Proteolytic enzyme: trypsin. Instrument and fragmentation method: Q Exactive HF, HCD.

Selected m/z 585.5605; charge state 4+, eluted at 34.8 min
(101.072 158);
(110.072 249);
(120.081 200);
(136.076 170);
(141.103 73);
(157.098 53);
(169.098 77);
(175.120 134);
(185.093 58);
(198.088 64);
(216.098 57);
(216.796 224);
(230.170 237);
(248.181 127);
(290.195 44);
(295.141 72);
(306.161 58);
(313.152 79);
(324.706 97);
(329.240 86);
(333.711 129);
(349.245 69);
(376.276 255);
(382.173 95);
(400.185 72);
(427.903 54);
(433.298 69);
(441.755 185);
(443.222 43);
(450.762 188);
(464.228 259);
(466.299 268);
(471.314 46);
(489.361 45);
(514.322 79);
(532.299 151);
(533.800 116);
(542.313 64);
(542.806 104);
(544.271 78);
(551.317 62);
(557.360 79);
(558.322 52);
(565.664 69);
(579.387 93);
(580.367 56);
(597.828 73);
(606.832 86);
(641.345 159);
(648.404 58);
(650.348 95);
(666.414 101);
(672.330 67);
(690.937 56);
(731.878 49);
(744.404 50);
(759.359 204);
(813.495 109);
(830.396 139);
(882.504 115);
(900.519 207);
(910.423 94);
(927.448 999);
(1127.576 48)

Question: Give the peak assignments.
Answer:
y(1) 175.12
y(2) 306.16
y(3) 443.22
y(4) 544.27
y(5) 672.33
y(6) 759.36
y(7) 830.40
y(8) 927.45
y(8)²⁺ 464.23
y(10) 1127.58
b(1) 329.24
b(2) 466.30
b(3) 579.39
b(3)²⁺ 290.20
b(4) 666.41
b(4)²⁺ 333.71
b(5) 813.50
b(6) 900.52
b(6)²⁺ 450.76
b(8)²⁺ 542.81
b(9)²⁺ 606.83
b(10)²⁺ 650.35
y(8)-NH3 910.42
b(4)-H2O 648.40
b(4)-H2O²⁺ 324.71
b(6)-H2O 882.50
b(6)-H2O²⁺ 441.76
b(8)-H2O²⁺ 533.80
b(9)-H2O²⁺ 597.83
b(10)-H2O²⁺ 641.35
PA-CO internal 141.10
SP-CO internal 157.10
PA internal 169.10
SP internal 185.09
SQ-H2O internal 198.09
SQ internal 216.10
PSQ-H2O internal 295.14
PSQ internal 313.15
SPSQ internal 400.19
Imm-Q 101.07
Imm-H 110.07
Imm-F 120.08
intact tag 230.17

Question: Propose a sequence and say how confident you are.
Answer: [+229.1629]-VHLSFSPSQSLPASQTHMR
Match probability: 0.99

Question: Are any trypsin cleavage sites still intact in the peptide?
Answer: No.

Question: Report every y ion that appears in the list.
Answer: y1, y2, y3, y4, y5, y6, y7, y8 and y10.

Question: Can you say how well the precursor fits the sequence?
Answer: Calc. m/z 585.5586, error +3.2 ppm.

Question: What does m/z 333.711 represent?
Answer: The ion observed at m/z 333.711 is b(4)²⁺. It represents the first 4 residues (VHLS), charge 2+.